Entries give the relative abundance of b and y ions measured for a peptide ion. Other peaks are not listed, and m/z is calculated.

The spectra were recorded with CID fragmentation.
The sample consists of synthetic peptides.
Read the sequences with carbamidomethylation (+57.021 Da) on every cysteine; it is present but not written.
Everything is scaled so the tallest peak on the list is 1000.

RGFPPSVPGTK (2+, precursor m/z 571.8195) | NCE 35
m/z=248.160 | ab=40 | assignment=y2
m/z=305.182 | ab=30 | assignment=y3
m/z=321.672 | ab=10 | assignment=b6++
m/z=343.198 | ab=20 | assignment=y7++
m/z=361.198 | ab=60 | assignment=b3
m/z=371.206 | ab=30 | assignment=b7++
m/z=391.724 | ab=20 | assignment=y8++
m/z=402.235 | ab=870 | assignment=y4
m/z=458.251 | ab=60 | assignment=b4
m/z=465.258 | ab=20 | assignment=y9++
m/z=493.769 | ab=10 | assignment=y10++
m/z=498.767 | ab=30 | assignment=b10++
m/z=501.303 | ab=40 | assignment=y5
m/z=555.304 | ab=60 | assignment=b5
m/z=642.336 | ab=70 | assignment=b6
m/z=685.388 | ab=20 | assignment=y7
m/z=741.404 | ab=1000 | assignment=b7
m/z=782.441 | ab=70 | assignment=y8
m/z=895.478 | ab=50 | assignment=b9
m/z=986.531 | ab=30 | assignment=y10
m/z=996.526 | ab=110 | assignment=b10

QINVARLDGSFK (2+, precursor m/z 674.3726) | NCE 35
m/z=294.181 | ab=59 | assignment=y2
m/z=333.676 | ab=20 | assignment=y6++
m/z=438.235 | ab=353 | assignment=y4
m/z=526.298 | ab=20 | assignment=b5
m/z=553.262 | ab=118 | assignment=y5
m/z=601.320 | ab=59 | assignment=b11++
m/z=610.343 | ab=78 | assignment=y11++
m/z=666.346 | ab=1000 | assignment=y6
m/z=682.399 | ab=20 | assignment=b6
m/z=795.484 | ab=20 | assignment=b7
m/z=893.484 | ab=196 | assignment=y8
m/z=910.510 | ab=333 | assignment=b8
m/z=1054.564 | ab=59 | assignment=b10
m/z=1106.595 | ab=98 | assignment=y10
m/z=1201.632 | ab=98 | assignment=b11
m/z=1219.679 | ab=59 | assignment=y11

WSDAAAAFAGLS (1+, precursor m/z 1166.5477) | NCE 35
m/z=460.183 | ab=10 | assignment=b4
m/z=531.220 | ab=10 | assignment=b5
m/z=565.298 | ab=10 | assignment=y6
m/z=602.257 | ab=30 | assignment=b6
m/z=636.335 | ab=20 | assignment=y7
m/z=673.294 | ab=110 | assignment=b7
m/z=820.362 | ab=180 | assignment=b8
m/z=891.400 | ab=200 | assignment=b9
m/z=893.436 | ab=10 | assignment=y10
m/z=948.421 | ab=150 | assignment=b10
m/z=1061.505 | ab=1000 | assignment=b11

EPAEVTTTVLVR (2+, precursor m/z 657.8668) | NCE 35
m/z=274.187 | ab=90 | assignment=y2
m/z=387.271 | ab=280 | assignment=y3
m/z=427.182 | ab=10 | assignment=b4
m/z=486.340 | ab=140 | assignment=y4
m/z=509.301 | ab=50 | assignment=y9++
m/z=526.251 | ab=60 | assignment=b5
m/z=544.819 | ab=40 | assignment=y10++
m/z=587.388 | ab=210 | assignment=y5
m/z=593.346 | ab=20 | assignment=y11++
m/z=627.298 | ab=20 | assignment=b6
m/z=688.435 | ab=300 | assignment=y6
m/z=789.483 | ab=1000 | assignment=y7
m/z=888.551 | ab=460 | assignment=y8
m/z=1017.594 | ab=30 | assignment=y9
m/z=1088.631 | ab=20 | assignment=y10

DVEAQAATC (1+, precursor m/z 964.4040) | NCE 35
m/z=344.145 | ab=20 | assignment=b3
m/z=415.182 | ab=50 | assignment=b4
m/z=422.170 | ab=40 | assignment=y4
m/z=543.241 | ab=60 | assignment=b5
m/z=550.229 | ab=80 | assignment=y5
m/z=614.278 | ab=350 | assignment=b6
m/z=621.266 | ab=100 | assignment=y6
m/z=685.315 | ab=900 | assignment=b7
m/z=750.309 | ab=110 | assignment=y7
m/z=786.363 | ab=1000 | assignment=b8